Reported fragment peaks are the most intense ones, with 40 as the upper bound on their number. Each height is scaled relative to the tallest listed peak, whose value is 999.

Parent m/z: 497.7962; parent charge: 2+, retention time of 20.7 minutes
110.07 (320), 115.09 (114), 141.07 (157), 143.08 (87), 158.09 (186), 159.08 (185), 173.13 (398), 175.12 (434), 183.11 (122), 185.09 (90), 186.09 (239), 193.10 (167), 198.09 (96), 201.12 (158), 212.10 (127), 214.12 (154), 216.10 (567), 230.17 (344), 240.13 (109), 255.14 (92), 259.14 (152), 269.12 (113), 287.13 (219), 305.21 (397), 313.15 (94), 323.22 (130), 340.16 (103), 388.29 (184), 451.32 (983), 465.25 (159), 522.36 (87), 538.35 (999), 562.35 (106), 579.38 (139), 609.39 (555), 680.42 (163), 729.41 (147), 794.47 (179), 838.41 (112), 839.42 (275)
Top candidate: VTGGAASK[TMTpro]
Certainty: 0.99
Runners-up: none found
Chemical formula: C36[13C]7H76N10[15N]2O14; Calculated mass: 993.5779 Da; Precursor error: -0.1 ppm; Matched intensity: 55%; Cleavages seen: 5 of 7; Organism: Mus musculus
Fragment assignments: 173.13: a2; 183.11: b2-H2O; 186.09: int GGA; 198.09: int TGG-H2O; 201.12: b2; 216.10: int TGG; 240.13: b3-H2O; 287.13: int TGGA; 305.21: cleaved tag; 451.32: y1; 538.35: y2; 609.39: y3; 680.42: y4; 794.47: y6

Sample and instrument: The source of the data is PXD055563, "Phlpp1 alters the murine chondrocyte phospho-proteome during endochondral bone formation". Sample origin: Mus musculus. Sample conditions: material: chondrocytes; extract: total protein (unenriched); fraction: 12. Proteins were proteolysed with trypsin. Mass spectrometer: Orbitrap Fusion Lumos.